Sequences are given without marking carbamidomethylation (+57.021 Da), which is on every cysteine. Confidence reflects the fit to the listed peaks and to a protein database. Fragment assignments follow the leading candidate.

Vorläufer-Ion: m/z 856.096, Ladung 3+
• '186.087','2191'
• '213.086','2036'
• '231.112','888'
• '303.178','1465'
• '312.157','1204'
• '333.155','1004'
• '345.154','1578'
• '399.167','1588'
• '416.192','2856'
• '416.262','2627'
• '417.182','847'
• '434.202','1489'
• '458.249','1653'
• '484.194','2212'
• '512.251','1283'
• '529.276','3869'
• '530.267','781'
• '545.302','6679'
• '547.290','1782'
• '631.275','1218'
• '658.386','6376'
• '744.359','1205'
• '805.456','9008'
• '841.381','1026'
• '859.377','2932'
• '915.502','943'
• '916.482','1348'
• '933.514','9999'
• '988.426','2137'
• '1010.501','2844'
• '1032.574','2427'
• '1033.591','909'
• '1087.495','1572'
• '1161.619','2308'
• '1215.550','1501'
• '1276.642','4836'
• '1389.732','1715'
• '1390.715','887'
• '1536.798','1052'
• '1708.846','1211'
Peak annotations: y2 at 303.178, y3 at 416.262, y4 at 545.302, y5 at 658.386, y6 at 805.456, y7 at 933.514, y8 at 1032.574, y9 at 1161.619, y10 at 1276.642, y11 at 1389.732, y12 at 1536.798, y14 at 1708.846, y17 2+ at 1010.501, b2 at 186.087, b3 at 333.155, b4 at 434.202, b5 at 547.290, y7-H2O at 915.502, y7-NH3 at 916.482, y7-H2O 2+ at 458.249, b4-H2O at 416.192, b5-H2O at 529.276, internal PD at 213.086, internal PDV at 312.157
Sequences that fit: {"ANFTLPDVGDFLDEVQFIELQR": "near certain, 99%"}
Modified residues: none
Molecular formula: C117H176N28O37
Matched intensity: 76%
Bond coverage: 16 of 21
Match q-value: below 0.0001
Precursor neutral mass: 2565.266 Da

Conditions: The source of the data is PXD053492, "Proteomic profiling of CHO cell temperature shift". The sample is from Cricetulus griseus. Recorded for this sample: strain: CHO-K1 (monoclonal antibody producing); material: cells; medium: SFM-II; treatment: temperature shift to 31 °C. Enzyme used for proteolysis: trypsin. Peptides were fragmented with HCD and the spectra were recorded on Orbitrap Eclipse.